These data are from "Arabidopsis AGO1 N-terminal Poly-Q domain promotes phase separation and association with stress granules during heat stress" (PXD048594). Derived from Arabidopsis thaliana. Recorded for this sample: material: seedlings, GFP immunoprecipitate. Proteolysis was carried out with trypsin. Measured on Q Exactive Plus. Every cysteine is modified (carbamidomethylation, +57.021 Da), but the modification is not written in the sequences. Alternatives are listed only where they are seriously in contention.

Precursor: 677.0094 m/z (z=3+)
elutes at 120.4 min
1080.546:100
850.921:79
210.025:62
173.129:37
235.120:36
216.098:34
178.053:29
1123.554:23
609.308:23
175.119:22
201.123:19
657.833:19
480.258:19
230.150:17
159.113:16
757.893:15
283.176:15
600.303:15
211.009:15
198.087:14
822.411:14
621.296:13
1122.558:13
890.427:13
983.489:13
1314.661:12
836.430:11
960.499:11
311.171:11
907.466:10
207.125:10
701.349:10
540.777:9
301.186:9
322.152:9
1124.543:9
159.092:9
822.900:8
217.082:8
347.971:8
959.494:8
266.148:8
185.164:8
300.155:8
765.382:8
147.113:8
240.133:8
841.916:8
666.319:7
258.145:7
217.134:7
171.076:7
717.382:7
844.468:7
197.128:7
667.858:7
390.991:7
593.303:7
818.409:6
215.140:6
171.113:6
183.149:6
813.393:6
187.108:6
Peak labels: 171.113 = internal-LG, 173.129 = internal-SL-CO, 175.119 = y1, 198.087 = b3-H2O, 201.123 = internal-SL, 207.125 = internal-PH-CO, 216.098 = b3, 235.120 = internal-PH, 240.133 = internal-SLG-H2O, 258.145 = internal-SLG, 300.155 = internal-LGE, 311.171 = b4-H2O, 322.152 = internal-SPH, 480.258 = y4, 540.777 = y10^2, 600.303 = y11-H2O^2, 609.308 = y11^2, 657.833 = y12^2, 666.319 = y6, 701.349 = y13^2, 757.893 = y14^2, 765.382 = y7, 818.409 = y8-H2O, 822.411 = y15^2, 836.430 = y8, 841.916 = y16-H2O^2, 850.921 = y16^2, 907.466 = y17^2, 983.489 = y9, 1080.546 = y10, 1314.661 = y12
Candidates, best first:
1. GASLGELSPHPFAVADAAYR, 0.99
PTMs: none
Chemical formula: C91H137N25O28
Monoisotopic mass: 2028.0065 Da
Mass error: -0.1 ppm
Intensity explained: 61%
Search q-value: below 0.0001